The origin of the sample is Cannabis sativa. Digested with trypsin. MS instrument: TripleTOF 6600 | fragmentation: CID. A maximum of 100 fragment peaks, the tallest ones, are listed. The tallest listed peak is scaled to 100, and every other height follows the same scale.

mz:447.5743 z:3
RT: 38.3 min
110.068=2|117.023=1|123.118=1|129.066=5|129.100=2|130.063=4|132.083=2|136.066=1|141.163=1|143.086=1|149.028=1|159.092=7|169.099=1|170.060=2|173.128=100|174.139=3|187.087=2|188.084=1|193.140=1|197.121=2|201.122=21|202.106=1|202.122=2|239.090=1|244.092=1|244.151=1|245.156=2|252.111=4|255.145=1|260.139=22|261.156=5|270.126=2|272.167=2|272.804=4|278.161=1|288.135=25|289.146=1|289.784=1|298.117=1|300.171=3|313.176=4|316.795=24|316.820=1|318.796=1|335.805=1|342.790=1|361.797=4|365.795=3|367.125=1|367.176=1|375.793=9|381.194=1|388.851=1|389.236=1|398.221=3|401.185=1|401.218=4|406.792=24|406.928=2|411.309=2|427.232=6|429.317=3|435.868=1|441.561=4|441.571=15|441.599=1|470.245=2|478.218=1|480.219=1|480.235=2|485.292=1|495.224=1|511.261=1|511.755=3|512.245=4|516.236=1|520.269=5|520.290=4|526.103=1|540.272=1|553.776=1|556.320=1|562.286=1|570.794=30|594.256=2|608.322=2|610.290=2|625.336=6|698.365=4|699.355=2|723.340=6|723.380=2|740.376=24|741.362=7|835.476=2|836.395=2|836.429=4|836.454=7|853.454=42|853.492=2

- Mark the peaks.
  129.100 (y1-H2O), 159.092 (W immonium), 173.128 (a2), 201.122 (b2), 202.122 (b2 M+1), 252.111 (internal NH), 260.139 (internal TW-CO), 261.156 (y2), 270.126 (internal TW-H2O), 288.135 (internal TW), 300.171 (internal WL), 313.176 (y5(2+)), 381.194 (y3-NH3), 398.221 (y3), 401.218 (internal LTW), 427.232 (y7(2+)), 441.571 (prec-H2O(3+)), 470.245 (b4-H2O), 480.219 (internal DLNH), 495.224 (y4-NH3), 511.261 (y8-H2O(2+)), 511.755 (y8-NH3(2+)), 512.245 (y4), 520.269 (y8(2+)), 562.286 (y9-NH3(2+)), 570.794 (y9(2+)), 608.322 (y5-NH3), 625.336 (y5), 698.365 (b6-H2O), 723.340 (y6-NH3), 740.376 (y6), 836.429 (y7-NH3), 853.454 (y7)

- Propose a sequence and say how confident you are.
  SLTWLDLNHNK
Probability: 0.99
Other contenders: none close

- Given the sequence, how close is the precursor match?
  We calculate m/z 447.5701, so the error is +9.4 ppm.